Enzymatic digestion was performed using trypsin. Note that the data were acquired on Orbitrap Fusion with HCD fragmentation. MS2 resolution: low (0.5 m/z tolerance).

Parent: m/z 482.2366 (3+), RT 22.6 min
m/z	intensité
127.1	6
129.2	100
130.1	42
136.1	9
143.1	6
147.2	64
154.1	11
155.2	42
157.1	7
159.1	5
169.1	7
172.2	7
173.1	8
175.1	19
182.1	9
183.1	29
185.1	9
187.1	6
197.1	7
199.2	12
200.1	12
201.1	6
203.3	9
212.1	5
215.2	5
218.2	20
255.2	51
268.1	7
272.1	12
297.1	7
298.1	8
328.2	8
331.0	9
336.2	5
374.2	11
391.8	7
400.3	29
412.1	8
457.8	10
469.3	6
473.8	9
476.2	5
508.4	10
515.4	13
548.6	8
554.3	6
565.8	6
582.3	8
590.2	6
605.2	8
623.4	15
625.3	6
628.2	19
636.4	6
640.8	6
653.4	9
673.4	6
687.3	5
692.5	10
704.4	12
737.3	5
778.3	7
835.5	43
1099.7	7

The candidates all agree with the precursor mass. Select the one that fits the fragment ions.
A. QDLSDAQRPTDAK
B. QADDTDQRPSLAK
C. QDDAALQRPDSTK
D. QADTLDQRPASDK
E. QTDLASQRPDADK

B; QADDTDQRPSLAK.

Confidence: 0.99
What each peak is:
m/z 129.2: y1-H2O
m/z 147.2: y1
m/z 172.2: a2
m/z 182.1: b2-H2O
m/z 183.1: b2-NH3
m/z 200.1: b2
m/z 218.2: y2
m/z 297.1: b3-H2O
m/z 298.1: b3-NH3
m/z 336.2: y6++
m/z 400.3: y7++ or y4-H2O
m/z 412.1: b4-H2O
m/z 457.8: y8++
m/z 508.4: y9++
m/z 515.4: y5
m/z 565.8: y10++
m/z 623.4: y11++
m/z 628.2: b6-H2O
m/z 640.8: b12-H2O++
m/z 653.4: y6-H2O